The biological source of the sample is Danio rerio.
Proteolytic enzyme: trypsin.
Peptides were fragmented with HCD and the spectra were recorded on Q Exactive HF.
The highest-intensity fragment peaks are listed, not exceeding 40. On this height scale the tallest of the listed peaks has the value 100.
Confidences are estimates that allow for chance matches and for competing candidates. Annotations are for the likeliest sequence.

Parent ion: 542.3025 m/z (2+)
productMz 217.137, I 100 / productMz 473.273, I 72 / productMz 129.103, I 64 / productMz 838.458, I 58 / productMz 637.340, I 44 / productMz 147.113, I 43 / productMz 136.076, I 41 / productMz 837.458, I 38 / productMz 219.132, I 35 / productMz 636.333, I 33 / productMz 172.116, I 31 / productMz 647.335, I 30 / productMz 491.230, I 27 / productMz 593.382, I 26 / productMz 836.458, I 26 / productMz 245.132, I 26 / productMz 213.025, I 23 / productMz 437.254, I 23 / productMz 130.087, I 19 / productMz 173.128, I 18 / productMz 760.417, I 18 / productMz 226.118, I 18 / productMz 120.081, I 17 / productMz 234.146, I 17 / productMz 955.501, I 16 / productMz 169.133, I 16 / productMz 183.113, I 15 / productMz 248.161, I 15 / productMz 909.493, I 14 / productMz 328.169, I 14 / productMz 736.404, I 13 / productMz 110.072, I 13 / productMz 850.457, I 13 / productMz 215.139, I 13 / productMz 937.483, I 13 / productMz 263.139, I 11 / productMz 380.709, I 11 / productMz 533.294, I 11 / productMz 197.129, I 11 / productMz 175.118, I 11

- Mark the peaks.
  129.103: y1-18
130.087: y1-17
147.113: y1
183.113: a2
234.146: y2
380.709: y6^2
437.254: y7^2
491.230: y4
533.294: prec-18^2
593.382: b5
647.335: y5
760.417: y6
850.457: b7
937.483: b8

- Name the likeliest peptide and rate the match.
  - (pyro)-QVLLRPC(cam)SK [99%]

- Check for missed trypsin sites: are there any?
  No, none.

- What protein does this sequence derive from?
  Small ribosomal subunit protein uS8 (rps15a, Q6Q420), residues 24 to 32.